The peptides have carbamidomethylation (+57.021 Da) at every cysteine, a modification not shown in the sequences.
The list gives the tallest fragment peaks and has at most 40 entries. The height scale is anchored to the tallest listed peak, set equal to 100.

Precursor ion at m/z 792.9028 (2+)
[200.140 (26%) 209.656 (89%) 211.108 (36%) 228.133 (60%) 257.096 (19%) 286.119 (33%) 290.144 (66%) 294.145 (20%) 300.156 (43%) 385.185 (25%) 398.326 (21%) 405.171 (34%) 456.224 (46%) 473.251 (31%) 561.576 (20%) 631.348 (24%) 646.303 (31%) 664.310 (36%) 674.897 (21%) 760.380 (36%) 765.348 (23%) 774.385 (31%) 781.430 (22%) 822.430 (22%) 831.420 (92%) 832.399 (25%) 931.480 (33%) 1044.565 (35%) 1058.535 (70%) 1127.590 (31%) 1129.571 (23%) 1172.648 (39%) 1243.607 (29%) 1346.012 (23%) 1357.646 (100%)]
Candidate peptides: {"VQNNANIAELIDDR": "very high"}
Modifications: none
Chemical formula: C65H109N21O25
Precursor error: +0.4 ppm
Intensity explained: 49%
Bond coverage: 9 of 13
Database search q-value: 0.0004
From protein: DNA-directed RNA polymerase subunit beta' (rpoC2, B1XHW1)
Identified fragments:
- 290.144: y2
- 405.171: y3
- 631.348: y5
- 760.380: y6
- 831.420: y7
- 1058.535: y9
- 1129.571: y10
- 1243.607: y11
- 1357.646: y12
- 228.133: b2
- 456.224: b4
- 211.108: b2-NH3
- 200.140: a2

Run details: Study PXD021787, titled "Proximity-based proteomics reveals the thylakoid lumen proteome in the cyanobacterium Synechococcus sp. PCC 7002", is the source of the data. The study's record names Synechococcus sp. and Picosynechococcus sp. PCC 7002. Experimental condition: strain: PCC 7002; material: cells; medium: A+ medium, 37 °C, continuous light; treatment: biotin-phenol 2.5 mM 30 min then H2O2 10 mM 1 min (APEX2 labelling); extract: streptavidin enrichment of biotinylated proteins, on-bead trypsin digest. The proteins had been digested by trypsin. The spectra were recorded on Q Exactive HF-X. Multiply charged fragments may be listed at their singly charged m/z, since the data were charge-deconvoluted.